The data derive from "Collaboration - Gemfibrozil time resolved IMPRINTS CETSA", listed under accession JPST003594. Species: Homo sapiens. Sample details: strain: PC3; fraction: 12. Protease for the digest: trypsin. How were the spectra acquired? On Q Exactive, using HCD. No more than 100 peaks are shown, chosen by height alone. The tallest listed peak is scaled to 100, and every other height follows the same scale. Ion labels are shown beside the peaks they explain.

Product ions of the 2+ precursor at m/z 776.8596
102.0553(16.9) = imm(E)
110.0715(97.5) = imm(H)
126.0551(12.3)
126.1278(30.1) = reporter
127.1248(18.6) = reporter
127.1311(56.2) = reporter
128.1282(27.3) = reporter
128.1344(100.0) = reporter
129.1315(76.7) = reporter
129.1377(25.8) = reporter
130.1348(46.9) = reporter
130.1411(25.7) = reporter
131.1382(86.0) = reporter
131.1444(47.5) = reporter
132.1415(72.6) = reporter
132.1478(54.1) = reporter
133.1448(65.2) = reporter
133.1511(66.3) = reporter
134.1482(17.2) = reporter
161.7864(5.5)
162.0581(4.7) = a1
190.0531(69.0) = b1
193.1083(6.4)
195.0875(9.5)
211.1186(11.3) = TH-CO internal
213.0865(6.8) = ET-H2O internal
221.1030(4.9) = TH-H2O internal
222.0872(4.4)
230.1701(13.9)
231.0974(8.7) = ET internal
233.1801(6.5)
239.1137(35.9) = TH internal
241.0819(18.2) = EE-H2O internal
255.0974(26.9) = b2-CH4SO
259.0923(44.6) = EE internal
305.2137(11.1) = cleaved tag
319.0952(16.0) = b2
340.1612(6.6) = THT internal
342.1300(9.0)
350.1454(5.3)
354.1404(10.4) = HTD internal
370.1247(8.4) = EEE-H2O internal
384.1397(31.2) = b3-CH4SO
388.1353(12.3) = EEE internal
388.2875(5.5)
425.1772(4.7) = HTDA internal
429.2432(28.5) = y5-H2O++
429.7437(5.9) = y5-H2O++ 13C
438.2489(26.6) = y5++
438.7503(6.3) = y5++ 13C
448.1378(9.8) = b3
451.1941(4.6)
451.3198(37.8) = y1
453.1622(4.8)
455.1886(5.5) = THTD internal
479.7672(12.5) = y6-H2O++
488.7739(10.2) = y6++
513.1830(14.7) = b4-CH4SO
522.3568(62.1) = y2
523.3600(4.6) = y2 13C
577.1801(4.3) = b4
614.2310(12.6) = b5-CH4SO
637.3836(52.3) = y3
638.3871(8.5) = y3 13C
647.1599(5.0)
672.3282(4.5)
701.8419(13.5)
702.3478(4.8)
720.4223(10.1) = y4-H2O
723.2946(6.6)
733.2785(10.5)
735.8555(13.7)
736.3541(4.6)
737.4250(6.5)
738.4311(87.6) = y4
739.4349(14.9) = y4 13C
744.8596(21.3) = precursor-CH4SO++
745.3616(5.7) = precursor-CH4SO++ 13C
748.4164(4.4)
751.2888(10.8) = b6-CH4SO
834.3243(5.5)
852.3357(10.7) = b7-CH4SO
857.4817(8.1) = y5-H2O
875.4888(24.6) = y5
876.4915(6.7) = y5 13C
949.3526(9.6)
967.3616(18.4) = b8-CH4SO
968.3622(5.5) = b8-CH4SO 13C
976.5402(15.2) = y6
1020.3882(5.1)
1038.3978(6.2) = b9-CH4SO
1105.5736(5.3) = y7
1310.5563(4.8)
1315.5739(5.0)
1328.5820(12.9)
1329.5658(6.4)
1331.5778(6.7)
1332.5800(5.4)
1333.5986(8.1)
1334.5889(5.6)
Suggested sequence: (ac)-M(ox)EEETHTDAK(tmtpro), firm, 99%
Formula: C57[13C]7H102N14[15N]2O26S
Monoisotopic mass: 1551.7047 Da
Explained intensity: 88%
Cleavages seen: 9 of 9
Organism: Homo sapiens
Residues whose order the peaks leave open: none